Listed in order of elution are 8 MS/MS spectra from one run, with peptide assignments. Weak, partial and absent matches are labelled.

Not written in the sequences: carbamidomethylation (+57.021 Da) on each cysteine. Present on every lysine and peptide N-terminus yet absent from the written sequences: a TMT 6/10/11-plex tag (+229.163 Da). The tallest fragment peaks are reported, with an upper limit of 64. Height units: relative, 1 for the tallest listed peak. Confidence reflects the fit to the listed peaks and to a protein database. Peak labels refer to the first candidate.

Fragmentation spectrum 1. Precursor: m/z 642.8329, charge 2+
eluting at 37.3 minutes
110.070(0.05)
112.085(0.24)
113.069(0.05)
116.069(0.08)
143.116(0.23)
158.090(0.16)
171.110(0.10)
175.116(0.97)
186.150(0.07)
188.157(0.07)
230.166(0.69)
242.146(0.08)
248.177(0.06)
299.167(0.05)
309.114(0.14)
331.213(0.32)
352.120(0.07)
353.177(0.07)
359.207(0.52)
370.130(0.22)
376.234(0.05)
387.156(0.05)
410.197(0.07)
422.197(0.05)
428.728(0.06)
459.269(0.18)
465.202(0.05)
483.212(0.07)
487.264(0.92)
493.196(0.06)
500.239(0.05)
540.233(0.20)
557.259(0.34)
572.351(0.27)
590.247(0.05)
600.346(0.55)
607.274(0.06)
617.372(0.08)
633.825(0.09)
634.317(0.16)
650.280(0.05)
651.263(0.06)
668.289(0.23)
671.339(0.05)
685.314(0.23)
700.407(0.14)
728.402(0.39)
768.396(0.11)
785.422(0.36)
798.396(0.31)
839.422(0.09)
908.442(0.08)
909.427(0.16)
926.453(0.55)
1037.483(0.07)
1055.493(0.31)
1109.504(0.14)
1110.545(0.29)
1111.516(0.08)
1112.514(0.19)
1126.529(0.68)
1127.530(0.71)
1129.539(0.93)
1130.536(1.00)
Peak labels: none
Assignment: unidentified

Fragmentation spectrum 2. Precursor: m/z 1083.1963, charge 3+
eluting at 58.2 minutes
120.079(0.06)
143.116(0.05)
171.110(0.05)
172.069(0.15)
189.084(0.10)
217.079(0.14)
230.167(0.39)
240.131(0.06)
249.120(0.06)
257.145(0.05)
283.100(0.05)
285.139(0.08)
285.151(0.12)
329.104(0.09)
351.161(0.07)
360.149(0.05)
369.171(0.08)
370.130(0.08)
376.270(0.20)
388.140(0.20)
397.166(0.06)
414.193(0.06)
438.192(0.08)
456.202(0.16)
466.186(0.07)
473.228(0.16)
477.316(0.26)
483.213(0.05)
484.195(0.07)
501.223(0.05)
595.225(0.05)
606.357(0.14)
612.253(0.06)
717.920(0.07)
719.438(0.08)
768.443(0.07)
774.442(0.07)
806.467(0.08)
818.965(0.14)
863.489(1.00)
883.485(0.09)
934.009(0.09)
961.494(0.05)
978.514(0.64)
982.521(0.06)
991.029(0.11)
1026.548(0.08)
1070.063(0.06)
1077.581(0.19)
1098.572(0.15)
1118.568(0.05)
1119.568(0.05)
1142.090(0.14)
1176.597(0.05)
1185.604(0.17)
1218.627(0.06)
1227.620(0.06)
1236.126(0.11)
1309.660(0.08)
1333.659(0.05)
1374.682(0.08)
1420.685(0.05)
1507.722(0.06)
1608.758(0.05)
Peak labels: none
Assignment: none found

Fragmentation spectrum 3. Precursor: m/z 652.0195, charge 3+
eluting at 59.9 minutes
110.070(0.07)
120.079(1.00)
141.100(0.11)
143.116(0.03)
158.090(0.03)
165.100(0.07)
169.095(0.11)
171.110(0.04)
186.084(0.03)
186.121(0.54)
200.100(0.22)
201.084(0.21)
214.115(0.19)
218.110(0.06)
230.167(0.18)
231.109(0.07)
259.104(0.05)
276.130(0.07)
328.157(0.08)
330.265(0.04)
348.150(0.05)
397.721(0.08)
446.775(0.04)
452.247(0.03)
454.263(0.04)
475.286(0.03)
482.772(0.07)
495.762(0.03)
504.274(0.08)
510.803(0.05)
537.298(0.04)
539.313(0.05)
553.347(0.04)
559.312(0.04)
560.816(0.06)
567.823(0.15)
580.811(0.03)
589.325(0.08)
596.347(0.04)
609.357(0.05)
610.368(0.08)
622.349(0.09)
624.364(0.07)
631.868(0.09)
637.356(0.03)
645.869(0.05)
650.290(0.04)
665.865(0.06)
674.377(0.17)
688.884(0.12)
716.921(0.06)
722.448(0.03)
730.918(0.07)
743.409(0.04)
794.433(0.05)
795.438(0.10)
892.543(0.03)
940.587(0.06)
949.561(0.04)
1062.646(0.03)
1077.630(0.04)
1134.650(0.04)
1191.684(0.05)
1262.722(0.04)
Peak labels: none
Assignment: unassigned

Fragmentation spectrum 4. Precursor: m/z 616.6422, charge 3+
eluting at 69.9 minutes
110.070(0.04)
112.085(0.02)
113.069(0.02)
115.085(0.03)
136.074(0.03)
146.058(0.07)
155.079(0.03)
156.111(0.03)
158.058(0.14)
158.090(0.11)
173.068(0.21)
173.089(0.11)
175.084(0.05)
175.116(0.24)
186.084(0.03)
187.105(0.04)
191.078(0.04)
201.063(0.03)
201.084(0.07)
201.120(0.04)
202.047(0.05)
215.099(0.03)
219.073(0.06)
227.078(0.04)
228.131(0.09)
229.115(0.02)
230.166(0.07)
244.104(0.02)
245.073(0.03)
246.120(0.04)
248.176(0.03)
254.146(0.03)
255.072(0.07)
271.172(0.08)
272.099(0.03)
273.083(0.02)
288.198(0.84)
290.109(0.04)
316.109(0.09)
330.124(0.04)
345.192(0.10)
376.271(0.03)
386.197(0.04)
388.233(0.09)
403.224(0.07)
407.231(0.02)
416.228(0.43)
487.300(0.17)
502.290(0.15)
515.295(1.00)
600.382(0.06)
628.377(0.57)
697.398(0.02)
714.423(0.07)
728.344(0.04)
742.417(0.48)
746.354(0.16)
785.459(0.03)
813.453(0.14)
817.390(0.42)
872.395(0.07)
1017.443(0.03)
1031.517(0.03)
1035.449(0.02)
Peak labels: none
Assignment: unidentified

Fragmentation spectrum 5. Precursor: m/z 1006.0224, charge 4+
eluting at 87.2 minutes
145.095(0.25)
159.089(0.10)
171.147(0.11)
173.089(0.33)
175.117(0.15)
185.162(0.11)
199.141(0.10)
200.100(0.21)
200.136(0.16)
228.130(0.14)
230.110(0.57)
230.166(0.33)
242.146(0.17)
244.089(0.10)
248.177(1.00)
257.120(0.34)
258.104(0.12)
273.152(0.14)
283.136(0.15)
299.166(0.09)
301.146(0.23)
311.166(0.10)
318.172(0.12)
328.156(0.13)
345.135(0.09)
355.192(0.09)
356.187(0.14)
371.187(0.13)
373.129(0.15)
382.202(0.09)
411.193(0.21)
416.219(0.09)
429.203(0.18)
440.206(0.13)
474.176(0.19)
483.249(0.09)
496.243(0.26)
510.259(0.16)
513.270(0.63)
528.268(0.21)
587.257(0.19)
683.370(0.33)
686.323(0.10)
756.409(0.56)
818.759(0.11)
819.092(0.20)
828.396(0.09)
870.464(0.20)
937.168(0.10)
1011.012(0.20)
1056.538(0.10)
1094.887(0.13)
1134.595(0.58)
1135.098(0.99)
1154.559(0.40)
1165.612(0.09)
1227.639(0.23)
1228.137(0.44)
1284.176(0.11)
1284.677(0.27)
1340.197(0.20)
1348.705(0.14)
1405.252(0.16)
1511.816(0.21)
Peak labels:
175.117,y1
416.219,y4
513.270,y5
683.370,y7
1154.559,y12
1511.816,y13
756.409,y13++
870.464,y15++
200.100,y4-NH3++
496.243,y5-NH3
1011.012,y18-H2O++
257.120,internal-GAQ
299.166,internal-AQV
328.156,internal-AGAQ
345.135,internal-TDQ
356.187,internal-GAQV
371.187,internal-QEL
373.129,internal-DQE
474.176,internal-TDQE
159.089,immonium W
230.166,whole tag
Assignment: TAGAQVVLTDQELQLWPSDLDKPSASEGLPPGSR (toss-up)

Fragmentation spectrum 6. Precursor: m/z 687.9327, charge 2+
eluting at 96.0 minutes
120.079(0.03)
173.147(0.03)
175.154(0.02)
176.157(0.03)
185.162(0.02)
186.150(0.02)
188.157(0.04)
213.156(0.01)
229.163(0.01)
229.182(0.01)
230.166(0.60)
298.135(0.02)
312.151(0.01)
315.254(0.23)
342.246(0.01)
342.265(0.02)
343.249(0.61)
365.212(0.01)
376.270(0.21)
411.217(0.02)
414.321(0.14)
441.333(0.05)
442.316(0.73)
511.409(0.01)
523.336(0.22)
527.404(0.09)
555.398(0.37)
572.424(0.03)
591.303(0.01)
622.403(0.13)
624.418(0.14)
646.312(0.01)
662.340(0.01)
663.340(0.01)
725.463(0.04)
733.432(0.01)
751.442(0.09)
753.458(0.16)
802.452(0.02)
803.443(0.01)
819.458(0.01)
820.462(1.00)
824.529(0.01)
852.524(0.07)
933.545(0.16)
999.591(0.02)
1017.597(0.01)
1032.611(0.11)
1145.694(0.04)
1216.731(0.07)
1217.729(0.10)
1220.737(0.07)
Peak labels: none
Assignment: no peptide assigned

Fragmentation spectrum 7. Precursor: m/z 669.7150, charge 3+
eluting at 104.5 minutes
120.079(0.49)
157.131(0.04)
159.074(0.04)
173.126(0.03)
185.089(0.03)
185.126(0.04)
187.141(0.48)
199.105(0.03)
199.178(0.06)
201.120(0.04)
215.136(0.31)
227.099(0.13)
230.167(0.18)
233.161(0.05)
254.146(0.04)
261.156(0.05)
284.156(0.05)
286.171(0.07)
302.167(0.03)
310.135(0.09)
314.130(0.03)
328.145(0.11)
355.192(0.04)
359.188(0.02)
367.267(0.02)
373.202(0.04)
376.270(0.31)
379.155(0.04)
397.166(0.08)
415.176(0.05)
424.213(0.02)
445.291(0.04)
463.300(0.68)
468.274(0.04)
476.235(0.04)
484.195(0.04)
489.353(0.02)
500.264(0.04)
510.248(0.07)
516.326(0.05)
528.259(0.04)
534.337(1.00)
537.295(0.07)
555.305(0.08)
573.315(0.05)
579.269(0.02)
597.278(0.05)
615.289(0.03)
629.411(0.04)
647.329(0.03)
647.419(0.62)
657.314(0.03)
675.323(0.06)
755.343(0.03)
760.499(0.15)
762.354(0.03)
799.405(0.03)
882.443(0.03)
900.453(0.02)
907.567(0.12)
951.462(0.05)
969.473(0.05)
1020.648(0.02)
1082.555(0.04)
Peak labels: none
Assignment: not identified

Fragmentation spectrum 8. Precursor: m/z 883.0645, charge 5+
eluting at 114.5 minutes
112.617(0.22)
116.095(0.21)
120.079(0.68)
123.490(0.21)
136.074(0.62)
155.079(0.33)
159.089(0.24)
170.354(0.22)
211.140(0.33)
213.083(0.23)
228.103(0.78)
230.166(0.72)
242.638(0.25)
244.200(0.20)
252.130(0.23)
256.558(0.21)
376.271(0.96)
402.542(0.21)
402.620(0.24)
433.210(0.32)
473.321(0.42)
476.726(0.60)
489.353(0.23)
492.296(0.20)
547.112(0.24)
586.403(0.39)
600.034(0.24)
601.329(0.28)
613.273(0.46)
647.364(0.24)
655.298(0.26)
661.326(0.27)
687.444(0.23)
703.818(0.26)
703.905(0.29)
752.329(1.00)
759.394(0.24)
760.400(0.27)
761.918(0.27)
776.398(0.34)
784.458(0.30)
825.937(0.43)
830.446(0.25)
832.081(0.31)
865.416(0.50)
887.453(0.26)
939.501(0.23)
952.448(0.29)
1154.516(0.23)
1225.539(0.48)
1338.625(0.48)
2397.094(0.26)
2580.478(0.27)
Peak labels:
376.271,y1
647.364,y7++
703.905,y8++
825.937,y10++
939.501,y12++
601.329,b3
759.394,b5
887.453,b6
230.166,whole tag
Assignment: ELEGTQQTLQTIKSELEM[Oxidation]VQEDLSETQKDK (very likely)
Intensity explained: 20%; Backbone bonds with an ion: 8 of 29; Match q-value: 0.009; From protein: Golgin subfamily A member 3 (Golga3, P55937); Protein positions: 1313-1342; Taxon: Mus musculus; Residues whose order the peaks leave open: E1-E3, G4-T5, Q7-M18, V19-Q20, E21-D22, S24-D29

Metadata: The sample was obtained from Mus musculus. Sample details: run type: fraction series; material: striatum; mixed conditions: vehicle + L-dopa and sitagliptin + L-dopa; fraction: fraction 01. Cleaved with trypsin. The fragmentation method was HCD, and the measurements were made on Orbitrap Exploris 240.